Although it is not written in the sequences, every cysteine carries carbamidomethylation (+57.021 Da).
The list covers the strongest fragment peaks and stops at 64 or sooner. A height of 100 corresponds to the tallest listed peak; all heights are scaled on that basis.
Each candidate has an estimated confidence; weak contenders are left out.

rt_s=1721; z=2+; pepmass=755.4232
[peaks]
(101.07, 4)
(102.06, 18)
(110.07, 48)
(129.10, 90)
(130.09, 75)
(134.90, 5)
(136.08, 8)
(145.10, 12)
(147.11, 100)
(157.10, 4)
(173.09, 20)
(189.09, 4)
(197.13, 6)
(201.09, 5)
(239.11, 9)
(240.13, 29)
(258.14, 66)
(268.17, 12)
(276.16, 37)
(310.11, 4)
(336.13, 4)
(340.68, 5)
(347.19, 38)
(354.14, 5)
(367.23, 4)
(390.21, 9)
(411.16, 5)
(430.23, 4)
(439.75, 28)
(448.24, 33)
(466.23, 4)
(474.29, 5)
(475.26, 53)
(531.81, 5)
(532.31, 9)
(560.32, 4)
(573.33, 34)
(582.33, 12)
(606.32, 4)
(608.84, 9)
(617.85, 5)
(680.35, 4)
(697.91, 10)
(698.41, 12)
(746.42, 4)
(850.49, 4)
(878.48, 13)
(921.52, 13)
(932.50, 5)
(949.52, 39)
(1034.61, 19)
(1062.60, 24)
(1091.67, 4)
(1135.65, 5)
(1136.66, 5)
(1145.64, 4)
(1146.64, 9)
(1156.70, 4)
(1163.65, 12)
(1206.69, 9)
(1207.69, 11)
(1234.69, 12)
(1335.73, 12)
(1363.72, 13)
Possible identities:
- DTHGLRVVAITAEK - 99%
Mods: none | Calculated mass: 1508.8311 Da | Error: +0.5 ppm | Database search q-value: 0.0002 | Order not fixed by the main ion series: T2-H3, L5-R6
Identified fragments: 102.06 imm(E) | 110.07 imm(H) | 129.10 y1-18 | 130.09 y1-17 | 145.10 TA-28 internal | 147.11 y1 | 173.09 TA internal | 189.09 a2 | 201.09 AE internal | 239.11 TH internal | 258.14 y2-18 | 276.16 y2 | 336.13 b3-18 | 347.19 y3 | 354.14 b3 | 390.21 b7(2+) | 411.16 b4 | 430.23 y4-18 | 439.75 b8(2+) | 448.24 y4 | 475.26 b9(2+) | 531.81 b10(2+) | 573.33 b11-18(2+) | 582.33 b11(2+) | 608.84 b12-18(2+) | 617.85 b12(2+) | 680.35 b6 | 697.91 y13(2+) | 698.41 y13(2+) M+1 | 746.42 prec-18(2+) | 850.49 a8 | 878.48 b8 | 921.52 a9 | 932.50 b9-17 | 949.52 b9 | 1034.61 a10 | 1062.60 b10 | 1135.65 a11 | 1136.66 a11 M+1 | 1145.64 b11-18 | 1156.70 y11 | 1163.65 b11 | 1206.69 a12 | 1207.69 a12 M+1 | 1234.69 b12 | 1335.73 a13 | 1363.72 b13

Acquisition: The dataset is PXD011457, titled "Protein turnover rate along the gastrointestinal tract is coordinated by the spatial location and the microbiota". Species sampled: Mus musculus. The sample: treatment: germ-free. Protease used: trypsin. Tandem mass spectra were obtained by HCD.